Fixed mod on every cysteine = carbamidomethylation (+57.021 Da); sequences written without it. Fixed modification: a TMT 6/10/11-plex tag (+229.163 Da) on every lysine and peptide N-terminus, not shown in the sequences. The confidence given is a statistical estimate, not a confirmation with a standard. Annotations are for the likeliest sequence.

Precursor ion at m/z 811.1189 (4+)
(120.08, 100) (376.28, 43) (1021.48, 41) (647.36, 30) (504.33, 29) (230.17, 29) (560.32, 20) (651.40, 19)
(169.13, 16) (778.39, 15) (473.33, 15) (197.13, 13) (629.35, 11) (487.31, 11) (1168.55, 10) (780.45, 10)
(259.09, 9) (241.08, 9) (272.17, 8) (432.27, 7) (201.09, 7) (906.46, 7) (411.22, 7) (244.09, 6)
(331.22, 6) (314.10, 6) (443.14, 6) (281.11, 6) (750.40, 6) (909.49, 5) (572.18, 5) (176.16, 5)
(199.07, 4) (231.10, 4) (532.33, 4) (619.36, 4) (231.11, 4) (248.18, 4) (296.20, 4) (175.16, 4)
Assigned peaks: y1 at 376.28, y2 at 504.33, y3 at 651.40, y4 at 780.45, y5 at 909.49, b1 at 331.22, b2 at 432.27, b3 at 560.32, b4 at 647.36, b5 at 778.39, b6 at 906.46, b7 at 1021.48, b8 at 1168.55, y2-NH3 at 487.31, b4-H2O at 629.35, a3 at 532.33, a4 at 619.36, a5 at 750.40, internal PV-CO at 169.13, internal PV at 197.13, internal EA at 201.09, internal EE-CO at 231.10, internal EE-H2O at 241.08, internal QD at 244.09, internal EE at 259.09, internal PVV at 296.20, internal PVVD at 411.22, imm F at 120.08, intact tag at 230.17
Peptide candidates:
* TTQSMQDFPVVDS[Phospho]EEEAEEEFQK | almost certain
Monoisotopic mass: 3240.4463 Da
Intensity explained: 88%
Cleavages seen: 13 of 22
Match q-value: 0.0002
Protein match: Tuftelin-interacting protein 11 (TFIP11, Q9UBB9)
Species: Homo sapiens
Measured neutral mass: 3240.446 Da

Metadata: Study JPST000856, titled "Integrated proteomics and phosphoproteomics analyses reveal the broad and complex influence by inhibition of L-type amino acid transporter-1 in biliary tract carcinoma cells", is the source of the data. Derived from Homo sapiens. Experimental condition: strain: KKU-100; material: biliary tract cancer cells; extract: IMAC phosphopeptide enrichment. The peptides come from proteins digested with trypsin. Acquisition instrument: Q Exactive.